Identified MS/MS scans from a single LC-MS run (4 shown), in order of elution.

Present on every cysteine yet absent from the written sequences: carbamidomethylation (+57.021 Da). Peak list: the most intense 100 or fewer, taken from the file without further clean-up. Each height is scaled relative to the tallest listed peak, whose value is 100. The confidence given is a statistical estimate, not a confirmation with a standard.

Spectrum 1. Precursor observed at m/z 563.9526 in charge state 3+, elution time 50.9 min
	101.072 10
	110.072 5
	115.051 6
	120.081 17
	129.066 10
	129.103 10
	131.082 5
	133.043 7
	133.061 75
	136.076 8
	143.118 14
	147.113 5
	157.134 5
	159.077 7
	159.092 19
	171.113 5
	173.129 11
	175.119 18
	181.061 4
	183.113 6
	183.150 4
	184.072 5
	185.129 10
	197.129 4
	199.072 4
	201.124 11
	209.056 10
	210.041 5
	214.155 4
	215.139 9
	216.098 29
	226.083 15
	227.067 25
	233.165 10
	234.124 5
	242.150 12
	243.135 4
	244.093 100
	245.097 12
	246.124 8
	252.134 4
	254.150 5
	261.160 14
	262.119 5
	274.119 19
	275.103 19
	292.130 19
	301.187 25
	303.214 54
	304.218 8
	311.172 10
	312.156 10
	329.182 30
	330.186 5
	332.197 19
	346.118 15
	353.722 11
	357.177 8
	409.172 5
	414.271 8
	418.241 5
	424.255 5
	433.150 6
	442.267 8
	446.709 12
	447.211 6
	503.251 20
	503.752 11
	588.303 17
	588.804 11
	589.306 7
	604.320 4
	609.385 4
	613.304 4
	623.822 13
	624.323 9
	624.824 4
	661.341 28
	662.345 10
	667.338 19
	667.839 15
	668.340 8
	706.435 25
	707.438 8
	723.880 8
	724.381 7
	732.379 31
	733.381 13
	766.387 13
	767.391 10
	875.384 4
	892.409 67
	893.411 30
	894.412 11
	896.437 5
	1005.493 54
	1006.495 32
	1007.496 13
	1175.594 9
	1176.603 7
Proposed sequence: DQLSAGIICAGWDKR [99%]
Modified residues: only the fixed ones
Elemental formula: C72H116N22O23S
Backbone bonds with an ion: 12 of 14
Peak annotations: 101.072 = immonium Q, 129.066 = internal-AG, 131.082 = internal-SA-CO, 133.043 = immonium C(cam), 143.118 = internal-GI-CO, 159.077 = internal-SA, 159.092 = immonium W, 171.113 = internal-GI, 173.129 = internal-LS-CO, 175.119 = y1, 183.113 = internal-LS-H2O, 201.124 = internal-LS, 214.155 = internal-QL-CO, 216.098 = a2, 226.083 = b2-H2O, 227.067 = b2-NH3, 242.150 = internal-QL, 244.093 = b2, 245.097 = b2 isotope, 274.119 = internal-IC, 303.214 = y2, 304.218 = y2 isotope, 329.182 = a3, 330.186 = a3 isotope, 357.177 = b3, 418.241 = y3, 446.709 = y7++, 447.211 = y7++ isotope, 503.251 = y8++, 503.752 = y8++ isotope, 588.303 = y10++, 588.804 = y10++ isotope, 589.306 = y10++ 2nd isotope, 604.320 = y4, 623.822 = y11++, 624.323 = y11++ isotope, 624.824 = y11++ 2nd isotope, 661.341 = y5, 662.345 = y5 isotope, 667.338 = y12++, 667.839 = y12++ isotope, 668.340 = y12++ 2nd isotope, 723.880 = y13++, 724.381 = y13++ isotope, 732.379 = y6, 733.381 = y6 isotope, 875.384 = y7-NH3, 892.409 = y7, 893.411 = y7 isotope, 894.412 = y7 2nd isotope, 1005.493 = y8, 1006.495 = y8 isotope, 1007.496 = y8 2nd isotope, 1175.594 = y10, 1176.603 = y10 isotope

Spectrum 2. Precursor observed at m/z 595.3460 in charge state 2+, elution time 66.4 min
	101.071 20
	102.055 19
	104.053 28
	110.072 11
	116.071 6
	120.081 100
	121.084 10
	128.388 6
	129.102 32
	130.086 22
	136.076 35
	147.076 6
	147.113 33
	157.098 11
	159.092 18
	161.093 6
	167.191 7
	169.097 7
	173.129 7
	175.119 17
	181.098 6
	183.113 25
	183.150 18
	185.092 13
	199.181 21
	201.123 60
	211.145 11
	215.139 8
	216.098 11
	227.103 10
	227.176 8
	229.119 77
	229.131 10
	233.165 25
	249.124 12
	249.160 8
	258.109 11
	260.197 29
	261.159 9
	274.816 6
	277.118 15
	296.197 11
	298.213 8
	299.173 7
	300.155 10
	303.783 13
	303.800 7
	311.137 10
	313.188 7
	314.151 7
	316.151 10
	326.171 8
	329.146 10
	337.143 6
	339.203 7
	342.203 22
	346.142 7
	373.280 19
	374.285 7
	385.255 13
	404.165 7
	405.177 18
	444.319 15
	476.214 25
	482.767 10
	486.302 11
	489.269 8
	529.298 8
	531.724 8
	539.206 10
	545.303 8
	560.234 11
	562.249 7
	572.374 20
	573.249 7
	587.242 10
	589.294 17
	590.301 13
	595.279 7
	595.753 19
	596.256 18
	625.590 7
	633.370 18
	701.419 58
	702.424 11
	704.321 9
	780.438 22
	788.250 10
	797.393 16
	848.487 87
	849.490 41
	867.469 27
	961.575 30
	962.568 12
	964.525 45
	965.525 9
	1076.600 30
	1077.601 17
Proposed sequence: LDIFEQAILK [99%]
Modified residues: none
Elemental formula: C56H92N12O16
Backbone bonds with an ion: 9 of 9
Peak annotations: 101.071 = immonium Q, 102.055 = immonium E, 120.081 = immonium F, 121.084 = immonium F isotope, 129.102 = y1-H2O, 130.086 = y1-NH3, 147.113 = y1, 199.181 = internal-IL-CO, 201.123 = a2, 227.176 = internal-IL, 229.119 = b2, 233.165 = internal-IF-CO, 249.124 = internal-FE-CO, 258.109 = internal-EQ, 260.197 = y2, 261.159 = internal-IF, 277.118 = internal-FE, 298.213 = internal-AIL, 311.137 = internal-EQA-H2O, 313.188 = internal-QAI, 329.146 = internal-EQA, 342.203 = b3, 373.280 = y3, 374.285 = y3 isotope, 405.177 = internal-FEQ, 444.319 = y4, 476.214 = internal-FEQA, 489.269 = b4, 572.374 = y5, 701.419 = y6, 702.424 = y6 isotope, 848.487 = y7, 849.490 = y7 isotope, 961.575 = y8, 1076.600 = y9, 1077.601 = y9 isotope

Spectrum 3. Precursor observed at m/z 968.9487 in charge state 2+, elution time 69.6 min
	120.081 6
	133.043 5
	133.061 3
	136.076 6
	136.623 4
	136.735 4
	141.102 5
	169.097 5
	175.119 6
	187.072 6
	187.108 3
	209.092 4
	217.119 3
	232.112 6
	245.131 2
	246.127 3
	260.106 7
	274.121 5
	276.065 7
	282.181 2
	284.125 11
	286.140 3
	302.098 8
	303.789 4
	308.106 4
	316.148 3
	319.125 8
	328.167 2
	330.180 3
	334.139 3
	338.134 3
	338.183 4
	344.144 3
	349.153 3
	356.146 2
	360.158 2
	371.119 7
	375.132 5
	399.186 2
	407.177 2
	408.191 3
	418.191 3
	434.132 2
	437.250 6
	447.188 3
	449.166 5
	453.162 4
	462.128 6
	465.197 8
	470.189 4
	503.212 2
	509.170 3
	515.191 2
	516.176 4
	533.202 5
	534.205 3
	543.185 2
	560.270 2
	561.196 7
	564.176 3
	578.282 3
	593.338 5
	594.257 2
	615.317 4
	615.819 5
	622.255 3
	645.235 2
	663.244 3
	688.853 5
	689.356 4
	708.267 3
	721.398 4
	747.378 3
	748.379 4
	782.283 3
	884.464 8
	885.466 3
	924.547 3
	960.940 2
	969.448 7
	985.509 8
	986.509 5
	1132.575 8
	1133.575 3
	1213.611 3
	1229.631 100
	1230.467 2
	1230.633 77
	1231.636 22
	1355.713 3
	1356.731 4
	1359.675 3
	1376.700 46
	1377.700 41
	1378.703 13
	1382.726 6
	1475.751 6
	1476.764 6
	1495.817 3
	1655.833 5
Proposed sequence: GEDCVFPFTYQGVVYR [99%]
Modified residues: only the fixed ones
Elemental formula: C89H125N21O26S
Backbone bonds with an ion: 13 of 15
Peak annotations: 120.081 = immonium F, 133.043 = immonium C(cam), 136.076 = immonium Y, 175.119 = y1, 187.072 = b2, 232.112 = internal-CV-CO, 260.106 = internal-CV, 276.065 = internal-DC, 302.098 = b3, 338.183 = y2, 349.153 = internal-YQG, 375.132 = internal-DCV, 407.177 = internal-CVF, 434.132 = a4, 437.250 = y3, 462.128 = b4, 533.202 = a5, 534.205 = a5 isotope, 543.185 = b5-H2O, 561.196 = b5, 593.338 = y5, 615.317 = y10++, 615.819 = y10++ isotope, 688.853 = y11++, 689.356 = y11++ isotope, 708.267 = b6, 721.398 = y6, 884.464 = y7, 885.466 = y7 isotope, 985.509 = y8, 986.509 = y8 isotope, 1132.575 = y9, 1133.575 = y9 isotope, 1229.631 = y10, 1230.633 = y10 isotope, 1231.636 = y10 2nd isotope, 1359.675 = y11-NH3, 1376.700 = y11, 1377.700 = y11 isotope, 1378.703 = y11 2nd isotope

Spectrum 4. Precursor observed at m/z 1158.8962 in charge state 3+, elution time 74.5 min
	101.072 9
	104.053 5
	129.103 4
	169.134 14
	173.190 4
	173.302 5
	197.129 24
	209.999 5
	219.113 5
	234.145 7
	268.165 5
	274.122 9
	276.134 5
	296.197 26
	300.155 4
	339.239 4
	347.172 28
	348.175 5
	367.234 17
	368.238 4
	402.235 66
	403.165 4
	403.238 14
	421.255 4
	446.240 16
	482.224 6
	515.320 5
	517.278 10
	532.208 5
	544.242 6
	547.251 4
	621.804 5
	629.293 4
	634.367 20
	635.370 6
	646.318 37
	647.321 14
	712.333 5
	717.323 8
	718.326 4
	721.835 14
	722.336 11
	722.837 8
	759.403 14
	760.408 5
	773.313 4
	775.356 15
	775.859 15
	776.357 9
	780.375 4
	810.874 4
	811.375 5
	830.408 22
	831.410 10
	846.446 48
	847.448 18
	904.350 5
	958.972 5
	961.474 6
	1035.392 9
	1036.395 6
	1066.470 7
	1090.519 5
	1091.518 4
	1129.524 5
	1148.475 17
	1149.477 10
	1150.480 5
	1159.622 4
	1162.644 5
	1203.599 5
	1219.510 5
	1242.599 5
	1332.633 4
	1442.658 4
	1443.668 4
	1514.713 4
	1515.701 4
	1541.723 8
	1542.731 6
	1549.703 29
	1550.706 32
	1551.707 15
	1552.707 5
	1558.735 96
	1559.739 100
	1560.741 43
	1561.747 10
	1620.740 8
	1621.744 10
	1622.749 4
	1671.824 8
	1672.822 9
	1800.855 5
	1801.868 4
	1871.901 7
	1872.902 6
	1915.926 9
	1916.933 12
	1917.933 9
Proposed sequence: ICEEGKIPDSLMSVPVVAPGETVCEMMIPASK [99%]
Modified residues: only the fixed ones
Elemental formula: C148H248N36O49S5
Backbone bonds with an ion: 14 of 31
Peak annotations: 104.053 = immonium M, 129.103 = y1-H2O, 234.145 = y2, 268.165 = internal-VAP, 274.122 = b2, 296.197 = internal-VPV, 339.239 = internal-KIP, 367.234 = internal-PVVA, 368.238 = internal-PVVA isotope, 402.235 = y4, 403.165 = b3, 403.238 = y4 isotope, 515.320 = y5, 532.208 = b4, 544.242 = internal-PDSLM, 621.804 = b11++, 717.323 = b6, 718.326 = b6 isotope, 721.835 = b13-H2O++, 722.336 = b13-H2O++ isotope, 722.837 = b13-H2O++ 2nd isotope, 775.356 = y14++, 775.859 = y14++ isotope, 776.357 = y14++ 2nd isotope, 780.375 = b14++, 810.874 = y15++, 811.375 = y15++ isotope, 830.408 = b7, 831.410 = b7 isotope, 1066.470 = y9, 1129.524 = b10, 1242.599 = b11, 1442.658 = b13-H2O, 1443.668 = b13-H2O isotope, 1541.723 = b14-H2O, 1542.731 = b14-H2O isotope, 1549.703 = y14, 1550.706 = y14 isotope, 1551.707 = y14 2nd isotope, 1552.707 = y14 3rd isotope, 1620.740 = y15, 1621.744 = y15 isotope, 1622.749 = y15 2nd isotope, 1800.855 = y17-H2O, 1801.868 = y17-H2O isotope, 1915.926 = y18, 1916.933 = y18 isotope, 1917.933 = y18 2nd isotope

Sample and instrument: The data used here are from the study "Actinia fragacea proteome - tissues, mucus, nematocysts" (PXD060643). Sample from Actinia fragacea. Sample details: extract: SDT buffer protein extract, trypsin digest. Protein cleavage by trypsin. Spectra were recorded on Q Exactive HF using HCD fragmentation.